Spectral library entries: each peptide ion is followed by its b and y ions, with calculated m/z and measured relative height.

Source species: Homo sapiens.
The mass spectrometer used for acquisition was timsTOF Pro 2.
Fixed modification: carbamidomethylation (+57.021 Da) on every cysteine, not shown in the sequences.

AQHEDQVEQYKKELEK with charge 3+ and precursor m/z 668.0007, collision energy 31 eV
200.103 [36%] b2
337.162 [42%] b3
387.740 [44%] y6 2+
389.239 [14%] y3
466.204 [34%] b4
469.204 [21%] b8 2+
469.271 [8%] y7 2+
518.282 [16%] y4
533.233 [17%] b9 2+
533.301 [26%] y8 2+
597.822 [53%] y9 2+
614.765 [16%] b10 2+
646.377 [28%] y5
678.813 [8%] b11 2+
709.290 [43%] b6
711.385 [16%] y11 2+
742.860 [42%] b12 2+
768.899 [59%] y12 2+
774.472 [19%] y6
808.358 [22%] b7
833.420 [41%] y13 2+
863.923 [40%] b14 2+
901.950 [100%] y14 2+
928.445 [36%] b15 2+
937.401 [7%] b8
937.535 [26%] y7
1065.460 [19%] b9
1065.594 [23%] y8
1194.636 [7%] y9
1421.763 [7%] y11

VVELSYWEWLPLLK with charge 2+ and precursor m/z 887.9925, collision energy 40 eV
328.187 [100%] b3
441.271 [52%] b4
470.334 [80%] y4
528.303 [27%] b5
583.418 [12%] y5
769.497 [12%] y6
877.445 [25%] b7
898.540 [31%] y7
1084.619 [49%] y8
1247.682 [26%] y9
1305.651 [29%] b10
1334.714 [13%] y10
1447.798 [14%] y11

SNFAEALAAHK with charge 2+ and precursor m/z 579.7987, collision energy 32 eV
202.082 [18%] b2
284.172 [34%] y2
349.151 [52%] b3
355.209 [36%] y3
420.188 [24%] b4
426.246 [35%] y4
539.330 [47%] y5
549.230 [22%] b5
610.367 [81%] y6
620.267 [42%] b6
739.410 [76%] y7
810.447 [100%] y8
957.515 [47%] y9

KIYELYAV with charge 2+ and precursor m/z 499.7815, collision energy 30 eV
405.250 [28%] b3
534.292 [100%] b4
647.376 [95%] b5
810.440 [59%] b6
881.477 [28%] b7

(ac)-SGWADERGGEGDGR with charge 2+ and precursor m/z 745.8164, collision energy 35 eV
373.151 [66%] b3
404.189 [49%] y4
444.188 [15%] b4
647.274 [18%] y7
844.358 [39%] b7
1087.444 [36%] b10
1144.465 [100%] b11
1259.492 [78%] b12